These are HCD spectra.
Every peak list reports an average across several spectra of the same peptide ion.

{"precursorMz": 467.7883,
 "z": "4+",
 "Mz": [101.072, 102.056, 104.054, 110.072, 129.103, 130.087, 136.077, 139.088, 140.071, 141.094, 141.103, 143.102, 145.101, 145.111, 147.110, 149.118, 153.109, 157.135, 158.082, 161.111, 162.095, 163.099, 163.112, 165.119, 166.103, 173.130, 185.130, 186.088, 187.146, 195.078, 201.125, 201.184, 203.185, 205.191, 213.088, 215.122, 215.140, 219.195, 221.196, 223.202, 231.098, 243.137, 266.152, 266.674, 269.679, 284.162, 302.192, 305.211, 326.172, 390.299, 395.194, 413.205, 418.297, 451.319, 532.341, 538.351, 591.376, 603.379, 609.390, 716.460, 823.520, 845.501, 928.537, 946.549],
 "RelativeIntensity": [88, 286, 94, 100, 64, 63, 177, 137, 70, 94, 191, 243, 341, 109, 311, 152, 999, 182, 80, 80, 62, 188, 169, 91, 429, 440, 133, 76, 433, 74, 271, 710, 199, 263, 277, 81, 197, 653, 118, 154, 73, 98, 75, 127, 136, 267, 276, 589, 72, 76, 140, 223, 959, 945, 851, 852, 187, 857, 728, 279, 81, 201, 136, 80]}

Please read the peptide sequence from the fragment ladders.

With a charge of 4+, the precursor at m/z 467.7883 amounts to 1867.124 Da as a neutral molecule.

y series, reading in from the C-terminus, initial value water plus a proton (19.018):
y1 451.319: +432.301 = K(+304.21)
y2 538.351: +87.032 = S
y3 609.390: +71.039 = A
y5 823.520: +214.130 = a gap that fits L/I + T (order open)
What is left from the last y ion to MH+: 1044.61 = a stretch that the mass alone does not identify

Starting from a proton (1.007), the b series reads from the N-terminus:
b1 418.297: +417.290 = L/I with the terminal +304.21
b2 532.341: +114.044 = N
b3 603.379: +71.038 = A
b4 716.460: +113.081 = L/I
b5 845.501: +129.041 = E
b6 946.549: +101.048 = T

The complement of y 823.520 lies 99.07 from b 946.549: V

Reading, N- to C-terminus: (+304.21)-LNALETV(214.130 Da)ASK(+304.21) (unresolved stretches are given as masses). Read L as L or I.

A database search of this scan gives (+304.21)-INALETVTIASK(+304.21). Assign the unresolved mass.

Gap 214.130 -> TI (214.132)
Whole peptide: calculated 1867.124 Da, measured 1867.124.

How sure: 99%
Annotated peaks: {"y1": 451.319, "y2": 538.351, "y2^2": 269.679, "y3": 609.390, "y5": 823.520, "b1": 418.297, "b2": 532.341, "b3": 603.379, "b4": 716.460, "b5": 845.501, "b6": 946.549, "y3-18": 591.376, "b6-18": 928.537, "a1": 390.299, "immonium E": 102.056, "whole tag": 305.211}